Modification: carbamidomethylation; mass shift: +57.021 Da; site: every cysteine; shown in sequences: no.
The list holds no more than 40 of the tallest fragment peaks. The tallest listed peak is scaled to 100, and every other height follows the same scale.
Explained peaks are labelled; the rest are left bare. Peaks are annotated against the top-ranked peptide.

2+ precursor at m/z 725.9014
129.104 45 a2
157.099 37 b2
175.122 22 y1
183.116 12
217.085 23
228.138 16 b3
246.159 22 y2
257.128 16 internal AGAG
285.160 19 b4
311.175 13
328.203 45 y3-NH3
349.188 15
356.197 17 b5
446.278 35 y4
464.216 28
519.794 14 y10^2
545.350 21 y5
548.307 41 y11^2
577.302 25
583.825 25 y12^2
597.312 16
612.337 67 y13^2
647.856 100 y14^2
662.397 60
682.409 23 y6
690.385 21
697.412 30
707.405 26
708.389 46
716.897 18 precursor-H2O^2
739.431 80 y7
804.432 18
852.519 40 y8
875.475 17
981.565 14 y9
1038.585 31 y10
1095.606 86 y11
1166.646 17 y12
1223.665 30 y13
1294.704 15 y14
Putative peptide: GVAGAGGEIGHVTVAR - secure
Modifications: none | Theoretical neutral mass: 1449.7688 Da | Intensity explained: 72% | Backbone bonds with an ion: 13 of 15 | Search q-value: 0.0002 | From protein: Glucokinase (glcK, A0A1D2LU08) | Residues: 156-171 | Organism: Brochothrix thermosphacta | Residues whose order the peaks leave open: G1-V2, T13-V14
Likely co-fragmented peptide: TDENDANLIDSSR, 2+, precursor 725.34. Ions: b2 217.085, y3 349.188, y4 464.216, y5 577.302, y6 690.385, y7 804.432, y8 875.475

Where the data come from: Recorded for this sample: material: bacterial cells; medium: meat simulation medium; time: exponential growth phase. Peptides were produced with trypsin as the protease. Recorded with HCD fragmentation (instrument: Q Exactive HF-X).